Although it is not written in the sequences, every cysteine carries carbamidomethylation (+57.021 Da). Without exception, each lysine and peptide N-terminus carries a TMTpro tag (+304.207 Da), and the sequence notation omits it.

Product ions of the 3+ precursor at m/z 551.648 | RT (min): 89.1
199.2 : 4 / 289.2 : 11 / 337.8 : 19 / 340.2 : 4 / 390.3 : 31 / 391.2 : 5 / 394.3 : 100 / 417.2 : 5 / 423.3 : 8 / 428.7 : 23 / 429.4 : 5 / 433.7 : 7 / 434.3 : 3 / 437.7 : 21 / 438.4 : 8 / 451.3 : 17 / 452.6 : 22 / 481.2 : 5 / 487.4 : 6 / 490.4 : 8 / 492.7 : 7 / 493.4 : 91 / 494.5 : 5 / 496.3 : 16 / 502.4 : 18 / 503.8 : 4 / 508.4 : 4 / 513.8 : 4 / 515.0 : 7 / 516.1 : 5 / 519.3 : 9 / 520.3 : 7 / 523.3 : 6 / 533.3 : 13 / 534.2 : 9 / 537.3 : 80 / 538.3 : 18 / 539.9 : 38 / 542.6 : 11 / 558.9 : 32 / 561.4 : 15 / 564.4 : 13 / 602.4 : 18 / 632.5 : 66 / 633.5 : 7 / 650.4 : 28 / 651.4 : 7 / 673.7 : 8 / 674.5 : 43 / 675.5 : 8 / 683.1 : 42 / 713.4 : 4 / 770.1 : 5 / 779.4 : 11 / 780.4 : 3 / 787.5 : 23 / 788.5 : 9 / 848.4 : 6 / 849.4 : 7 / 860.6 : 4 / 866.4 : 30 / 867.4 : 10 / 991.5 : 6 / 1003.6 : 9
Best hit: AGQLLSELFTNR
Estimated probability: 65%
Runners-up: AGQLISELFTNR, probability 35%
Marked peaks (first sequence): 289.2 = y2+, 337.8 = b4++, 390.3 = y3+, 391.2 = y3+ isotope, 394.3 = b5++, 433.7 = y7++, 437.7 = b6++, 481.2 = y8-H2O++, 490.4 = y8++, 493.4 = b7-H2O++, 502.4 = b7++, 519.3 = y4-H2O+, 533.3 = a3+, 537.3 = y4+, 538.3 = y4+ isotope, 558.9 = b8++, 561.4 = b3+, 632.5 = b9++, 650.4 = y5+, 651.4 = y5+ isotope, 674.5 = b4+, 675.5 = b4+ isotope, 683.1 = b10++, 779.4 = y6+, 780.4 = y6+ isotope, 787.5 = b5+, 788.5 = b5+ isotope, 848.4 = y7-H2O+, 849.4 = y7-NH3+, 866.4 = y7+, 867.4 = y7+ isotope, 1003.6 = b7+

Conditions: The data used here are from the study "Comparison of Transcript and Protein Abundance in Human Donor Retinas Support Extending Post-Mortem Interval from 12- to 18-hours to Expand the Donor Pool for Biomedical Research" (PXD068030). The biological material was derived from Homo sapiens. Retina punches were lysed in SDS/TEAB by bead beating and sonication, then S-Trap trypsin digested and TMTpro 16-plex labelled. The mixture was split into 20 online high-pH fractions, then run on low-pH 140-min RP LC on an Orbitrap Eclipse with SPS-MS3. Recorded for this sample: material: retina (macular punch inferior to fovea); mixed in multiplex: post-mortem interval 12 h and 18 h, 7 donors; fraction: high pH fraction 32% acetonitrile. Proteins were subjected to digestion with trypsin. Acquired on Orbitrap Eclipse with CID. Fragment masses are of low resolution, good to about 0.5 m/z.